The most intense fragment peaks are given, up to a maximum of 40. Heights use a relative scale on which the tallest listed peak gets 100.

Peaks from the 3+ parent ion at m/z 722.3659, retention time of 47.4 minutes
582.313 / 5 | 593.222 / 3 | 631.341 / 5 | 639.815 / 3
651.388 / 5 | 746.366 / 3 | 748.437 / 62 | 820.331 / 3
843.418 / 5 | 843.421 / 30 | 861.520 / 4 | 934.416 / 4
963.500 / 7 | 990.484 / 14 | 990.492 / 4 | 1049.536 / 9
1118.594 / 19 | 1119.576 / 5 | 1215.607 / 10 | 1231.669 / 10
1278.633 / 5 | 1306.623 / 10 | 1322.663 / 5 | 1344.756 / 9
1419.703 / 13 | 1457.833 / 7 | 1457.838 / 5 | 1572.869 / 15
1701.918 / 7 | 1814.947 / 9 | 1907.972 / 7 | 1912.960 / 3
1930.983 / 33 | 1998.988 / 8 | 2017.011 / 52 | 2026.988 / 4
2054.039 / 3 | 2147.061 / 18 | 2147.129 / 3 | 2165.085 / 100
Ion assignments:
| m/z | ion |
|---|---|
| 631.341 | y6 |
| 746.366 | y7 +D |
| 843.421 | y8 +P |
| 990.492 | y9 +F |
| 1118.594 | y10 +K |
| 1231.669 | y11 +I |
| 1344.756 | y12 +I |
| 1457.838 | y13 +L |
| 1572.869 | y14 +N[Deamidated] |
| 1701.918 | y15 +E |
| 1930.983 | y17 +DN |
| 593.222 | b5 |
| 934.416 | b8 +N[Deamidated]LI |
| 1322.663 | b11 +IKF |
| 1912.960 | y17-H2O |
| 2165.085 | p |
Possible peptides:
- FSDNEN[Deamidated]LIIKFPDAEGNIK (highly likely, 95%)
Elemental formula: C97H149N23O33 | Monoisotopic mass: 2164.0688 Da | Precursor mass error: +3.3 ppm | Backbone bonds with an ion: 11 of 18 | Organism: Chryseobacterium nematophagum

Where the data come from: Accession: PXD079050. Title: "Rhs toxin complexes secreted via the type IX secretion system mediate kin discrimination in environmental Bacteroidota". The sample derives from Chryseobacterium nematophagum. Proteins were subjected to digestion with trypsin. Which instrument? timsTOF HT.